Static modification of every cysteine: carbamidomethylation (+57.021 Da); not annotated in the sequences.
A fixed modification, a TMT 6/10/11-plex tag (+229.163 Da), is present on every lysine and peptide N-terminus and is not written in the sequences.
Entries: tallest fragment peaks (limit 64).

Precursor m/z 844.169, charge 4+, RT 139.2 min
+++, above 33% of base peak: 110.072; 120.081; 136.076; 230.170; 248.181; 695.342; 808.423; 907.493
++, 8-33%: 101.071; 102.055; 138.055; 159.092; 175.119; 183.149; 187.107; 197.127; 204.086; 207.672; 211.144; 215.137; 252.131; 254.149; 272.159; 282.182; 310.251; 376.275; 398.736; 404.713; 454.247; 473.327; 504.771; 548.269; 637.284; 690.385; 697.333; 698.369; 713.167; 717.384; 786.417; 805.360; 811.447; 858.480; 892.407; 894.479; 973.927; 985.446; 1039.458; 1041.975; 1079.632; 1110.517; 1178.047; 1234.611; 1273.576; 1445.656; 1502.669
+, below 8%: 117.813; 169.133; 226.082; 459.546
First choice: CSAFLVLSALLTDNHGATYAFSGSHYWR - 99%
Mods: only the fixed ones; Matched intensity: 62%; Bonds covered: 14 of 27; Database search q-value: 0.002; Residues whose order the peaks leave open: C1-A3, L7-L10, T12-H15, A17-T18, G23-W27
Matched peaks:
mz,ion
120.081,imm F
808.423,b5
695.342,b4
110.072,imm H
230.170,cleaved tag
136.076,imm Y
907.493,b6
548.269,b3
175.119,y1
1110.517,y9
892.407,y7
159.092,imm W
272.159,internal LSA
1039.458,y8
1273.576,y10
254.149,internal LSA-H2O
1445.656,y12
1041.975,y18^2
805.360,y6
1502.669,y13
215.137,internal LT
985.446,y17^2
637.284,y10^2
197.127,internal LT-H2O

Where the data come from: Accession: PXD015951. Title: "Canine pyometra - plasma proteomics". Sampled organism(s): Canis lupus familiaris. Plasma proteome profiles of dogs with pyometra, a uterine inflammatory disease from secondary bacterial infection, were compared with clinically healthy dogs. Six healthy and six affected bitches were analysed with TMT sixplex labelling, with a pooled internal standard in each set. Conditions of this sample: material: blood plasma. Cleavage enzyme: trypsin. What were the spectra measured on? Q Exactive Plus.